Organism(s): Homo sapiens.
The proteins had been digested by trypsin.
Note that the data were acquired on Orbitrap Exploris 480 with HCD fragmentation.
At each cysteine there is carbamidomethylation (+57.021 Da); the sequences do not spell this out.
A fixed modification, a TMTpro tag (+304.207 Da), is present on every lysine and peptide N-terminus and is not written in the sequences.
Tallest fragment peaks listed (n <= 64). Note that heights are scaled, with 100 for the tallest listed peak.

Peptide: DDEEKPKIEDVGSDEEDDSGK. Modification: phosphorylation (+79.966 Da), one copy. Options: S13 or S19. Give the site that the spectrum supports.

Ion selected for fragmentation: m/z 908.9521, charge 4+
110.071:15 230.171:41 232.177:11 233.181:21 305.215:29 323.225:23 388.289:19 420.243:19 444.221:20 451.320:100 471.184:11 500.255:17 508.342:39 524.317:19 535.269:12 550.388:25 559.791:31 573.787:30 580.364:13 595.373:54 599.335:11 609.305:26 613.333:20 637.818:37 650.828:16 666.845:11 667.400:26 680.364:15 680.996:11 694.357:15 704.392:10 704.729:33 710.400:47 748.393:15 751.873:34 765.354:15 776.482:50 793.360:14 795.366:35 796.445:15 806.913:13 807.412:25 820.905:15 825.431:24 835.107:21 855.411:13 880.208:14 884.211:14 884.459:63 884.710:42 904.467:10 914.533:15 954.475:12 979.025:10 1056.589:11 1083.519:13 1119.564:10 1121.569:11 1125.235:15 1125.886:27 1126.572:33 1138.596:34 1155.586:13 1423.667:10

S13 fits y3 at 595.373, y4 at 710.400 and y5 at 825.431; the alternative, S19, fails to. The site is S13: DDEEKPKIEDVGS(+79.97)DEEDDSGK.

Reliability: 99%
Annotation: 305.215: tag ion, 420.243: b1, 451.320: y1, 508.342: y2, 535.269: b2, 595.373: y3, 613.333: b5 2+, 704.729: b10 3+, 710.400: y4, 793.360: b4, 807.412: y5-H2O, 825.431: y5, 884.459: p-H3PO4 4+, 884.710: p-H3PO4 4+ iso1, 954.475: y6, 1056.589: b10 2+, 1083.519: y7, 1155.586: y16-H3PO4 2+, 1423.667: y11-H3PO4